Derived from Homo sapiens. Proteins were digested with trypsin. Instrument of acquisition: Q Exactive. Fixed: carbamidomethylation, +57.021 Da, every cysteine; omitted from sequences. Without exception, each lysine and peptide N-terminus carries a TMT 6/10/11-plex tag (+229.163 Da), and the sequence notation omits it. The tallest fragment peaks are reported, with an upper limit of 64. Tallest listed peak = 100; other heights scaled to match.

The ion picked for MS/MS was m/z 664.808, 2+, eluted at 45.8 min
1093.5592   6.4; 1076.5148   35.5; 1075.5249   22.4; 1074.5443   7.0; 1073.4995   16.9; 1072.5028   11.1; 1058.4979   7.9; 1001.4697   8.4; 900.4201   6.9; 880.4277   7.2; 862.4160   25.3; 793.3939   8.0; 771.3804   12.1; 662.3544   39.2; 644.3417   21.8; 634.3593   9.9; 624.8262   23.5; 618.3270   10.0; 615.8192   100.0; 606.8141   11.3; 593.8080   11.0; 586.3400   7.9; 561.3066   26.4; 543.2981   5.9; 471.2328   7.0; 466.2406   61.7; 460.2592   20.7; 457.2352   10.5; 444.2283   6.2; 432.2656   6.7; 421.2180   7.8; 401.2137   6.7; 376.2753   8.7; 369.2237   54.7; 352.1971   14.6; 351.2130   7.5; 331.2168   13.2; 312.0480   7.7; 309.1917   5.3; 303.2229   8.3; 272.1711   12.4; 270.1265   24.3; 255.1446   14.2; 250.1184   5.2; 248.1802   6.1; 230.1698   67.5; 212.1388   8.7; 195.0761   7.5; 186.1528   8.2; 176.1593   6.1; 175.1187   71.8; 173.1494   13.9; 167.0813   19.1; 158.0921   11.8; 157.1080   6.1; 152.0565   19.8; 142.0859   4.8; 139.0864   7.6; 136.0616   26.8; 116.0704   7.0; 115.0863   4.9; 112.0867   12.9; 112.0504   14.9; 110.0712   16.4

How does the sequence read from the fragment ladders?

The precursor's neutral mass is 1327.601 Da, given m/z 664.808 and charge 2+.

Starting from water plus a proton (19.018), the y series reads from the C-terminus:
y1 175.1187: +156.1009 = R
y2 272.1711: +97.0524 = P
y3 369.2237: +97.0526 = P
From the last y ion to the intact peptide (MH+): 959.39 = an open gap

b series from the N-terminal end, starting value H+ (1.007):
b1 331.2168: +330.2095 = T with the terminal +229.16
b2 460.2592: +129.0424 = E
b3 561.3066: +101.0474 = T
b4 662.3544: +101.0478 = T
b5 793.3939: +131.0395 = M

Between the cleavages of b 793.3939 and y 369.2237, by the precursor mass: 167.00 = S(+79.97)

TETTMS[Phospho]PPR, calculated mass 1327.605 Da, is the peptide that was matched.

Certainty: confident, 99%
Fragment matches:
| m/z | ion |
|---|---|
| 615.8192 | prec-H3PO4++ |
| 175.1187 | y1 |
| 230.1698 | intact tag |
| 369.2237 | y3 |
| 662.3544 | b4 |
| 561.3066 | b3 |
| 862.4160 | b6-H3PO4 |
| 644.3417 | b4-H2O |
| 460.2592 | b2 |
| 352.1971 | y3-NH3 |
| 255.1446 | y2-NH3 |
| 331.2168 | b1 |
| 112.0867 | imm(R-NH3) |
| 272.1711 | y2 |
| 771.3804 | y7-H3PO4 |
| 158.0921 | y1-NH3 |
| 634.3593 | a4 |
| 303.2229 | a1 |
| 793.3939 | b5 |
| 351.2130 | y3-H2O |
| 900.4201 | y8-H3PO4 |
| 432.2656 | a2 |
| 157.1080 | y1-H2O |
| 543.2981 | b3-H2O |